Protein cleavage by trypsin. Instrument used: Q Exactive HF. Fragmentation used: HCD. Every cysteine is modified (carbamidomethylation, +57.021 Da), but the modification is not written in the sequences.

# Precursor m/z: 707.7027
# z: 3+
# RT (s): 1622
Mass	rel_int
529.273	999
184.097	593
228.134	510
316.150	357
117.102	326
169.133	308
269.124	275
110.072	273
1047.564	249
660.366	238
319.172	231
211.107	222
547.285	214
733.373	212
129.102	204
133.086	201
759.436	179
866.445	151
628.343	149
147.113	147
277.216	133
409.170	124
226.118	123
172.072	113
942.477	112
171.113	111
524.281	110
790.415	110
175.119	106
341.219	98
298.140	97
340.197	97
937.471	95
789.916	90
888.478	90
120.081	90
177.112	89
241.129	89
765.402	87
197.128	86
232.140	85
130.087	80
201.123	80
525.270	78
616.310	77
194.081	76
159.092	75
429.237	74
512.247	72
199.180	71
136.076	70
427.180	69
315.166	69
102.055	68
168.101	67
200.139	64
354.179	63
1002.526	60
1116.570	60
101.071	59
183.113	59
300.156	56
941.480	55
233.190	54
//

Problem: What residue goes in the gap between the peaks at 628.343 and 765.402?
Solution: The residue matching the gap of 137.059 is histidine (H), residue mass 137.059.

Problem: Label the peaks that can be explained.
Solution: 147.113: y1, 529.273: y6, 628.343: y7, 765.402: y8, 866.445: y9, 547.285: y11++, 733.373: y15++, 789.916: y16++, 228.134: b2, 315.166: b3, 129.102: y1-H2O, 130.087: y1-NH3, 512.247: y6-NH3, 211.107: b2-NH3, 298.140: b3-NH3, 525.270: b4-H2O, 200.139: a2, 172.072: int. GGG, 269.124: int. PGGG, 316.150: int. SLD, 429.237: int. SK[Succinyl]I, 101.071: imm. Q, 110.072: imm. H, 790.415: y16++ isotope

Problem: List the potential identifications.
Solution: VQSK[Succinyl]IGSLDNITHVPGGGNK, confident